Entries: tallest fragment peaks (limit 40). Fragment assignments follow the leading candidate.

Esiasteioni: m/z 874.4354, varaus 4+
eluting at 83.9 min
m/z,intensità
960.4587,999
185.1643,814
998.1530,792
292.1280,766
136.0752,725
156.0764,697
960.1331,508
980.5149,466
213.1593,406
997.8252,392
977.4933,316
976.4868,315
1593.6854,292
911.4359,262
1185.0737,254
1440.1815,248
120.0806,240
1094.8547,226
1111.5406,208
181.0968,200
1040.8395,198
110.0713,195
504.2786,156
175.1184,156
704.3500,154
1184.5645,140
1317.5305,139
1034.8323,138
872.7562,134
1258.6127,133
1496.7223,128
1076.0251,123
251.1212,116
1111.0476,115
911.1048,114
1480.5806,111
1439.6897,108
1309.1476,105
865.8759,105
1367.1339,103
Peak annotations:
immonium F 120.0806
immonium Y 136.0752
y1 175.1184
a2 185.1643
b2 213.1593
internal YQ 292.1280
b4 504.2786
y11²⁺ 704.3500
y21³⁺ 872.7562
b22³⁺ 911.1048
b22³⁺ iso1 911.4359
y23³⁺ 960.1331
b8 980.5149
y24³⁺ 997.8252
y24³⁺ iso1 998.1530
y26³⁺ 1094.8547
y18²⁺ 1111.0476
y18²⁺ iso1 1111.5406
y19²⁺ 1184.5645
y19²⁺ iso1 1185.0737
y23²⁺ 1439.6897
y23²⁺ iso1 1440.1815
Best candidate: LVYQIFDTFFAEQIEKDDREDKENAFKR, probability 90%
PTMs: none | Formula: C158H236N40O50 | Theoretical neutral mass: 3493.7154 Da | Precursor mass error: -0.8 ppm | Explained intensity: 63% | Source protein: DNA (cytosine-5)-methyltransferase 1 (DNMT1, P26358) | Protein positions: 623-650 | Precursor neutral mass: 3493.712 Da | Order not shown by the fragments: L1-V2, Y3-Q4, F6-D7, A11-D17, D18-K22, E23-K27

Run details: This one is from Homo sapiens. Recorded for this sample: extract: whole proteome; method: triplex SILAC (light/medium/heavy), basic reversed-phase fractionation, Q Exactive; silac mix: light lenalidomide 1 uM, medium lenalidomide 10 uM, heavy DMSO; fraction: 06. The proteins underwent trypsin digestion. Fragmentation was done with HCD.